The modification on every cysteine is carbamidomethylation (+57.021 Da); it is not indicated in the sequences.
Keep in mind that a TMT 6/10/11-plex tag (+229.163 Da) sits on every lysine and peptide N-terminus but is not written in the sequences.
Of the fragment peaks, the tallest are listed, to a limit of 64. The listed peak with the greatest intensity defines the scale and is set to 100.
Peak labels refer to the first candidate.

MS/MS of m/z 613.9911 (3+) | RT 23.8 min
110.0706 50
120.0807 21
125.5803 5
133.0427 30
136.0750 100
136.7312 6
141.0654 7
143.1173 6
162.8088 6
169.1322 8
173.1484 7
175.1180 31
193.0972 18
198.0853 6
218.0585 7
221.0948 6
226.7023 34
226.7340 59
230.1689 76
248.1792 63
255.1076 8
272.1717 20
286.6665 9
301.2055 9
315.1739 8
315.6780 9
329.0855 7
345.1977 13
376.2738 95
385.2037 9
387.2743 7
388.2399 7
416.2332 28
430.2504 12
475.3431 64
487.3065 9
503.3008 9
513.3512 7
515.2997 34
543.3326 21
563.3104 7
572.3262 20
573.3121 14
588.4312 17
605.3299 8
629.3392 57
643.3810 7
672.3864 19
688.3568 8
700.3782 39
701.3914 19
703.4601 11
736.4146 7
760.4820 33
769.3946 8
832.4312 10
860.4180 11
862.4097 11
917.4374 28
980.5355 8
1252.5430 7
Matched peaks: 133.04 [imm C(cam)]; 136.08 [imm Y]; 193.10 [GY-CO internal]; 218.06 [CG internal]; 221.09 [GY internal]; 230.17 [tag ion]; 345.20 [b1]; 376.27 [y1]; 385.20 [GDLV internal]; 388.24 [a2]; 416.23 [b2]; 475.34 [y2]; 487.31 [a3]; 515.30 [b3]; 572.33 [b4]; 588.43 [y3]; 629.34 [b5]; 672.39 [a6]; 700.38 [b6]; 701.39 [b6 iso1]; 703.46 [y4]; 760.48 [y5]; 860.42 [b7]; 917.44 [b8]; 980.54 [y7]; 1252.54 [b11]
Possible sequences:
1) DAVGGACGYGDLVK	99%
Modified residues: only the fixed ones
Molecular formula: C74[13C]8H132N18[15N]2O25S
Calculated mass: 1838.9602 Da
Precursor error: -4.8 ppm
Explained intensity: 60%
Precursor neutral mass: 1838.951 Da
Order taken from the database: none

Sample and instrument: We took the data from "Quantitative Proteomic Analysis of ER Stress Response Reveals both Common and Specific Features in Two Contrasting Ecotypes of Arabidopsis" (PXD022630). This one is from Arabidopsis thaliana. Whole 9-day-old seedlings treated 12 h with 5 µg/mL tunicamycin or untreated; urea lysis, TCA precipitation, trypsin digestion, TMT labelling, high-pH reverse-phase fractionation, nanoLC-MS/MS on Q Exactive Plus. The sample: material: whole seedlings. The protein sample was treated with trypsin for digestion. The technique used to fragment the peptides was HCD.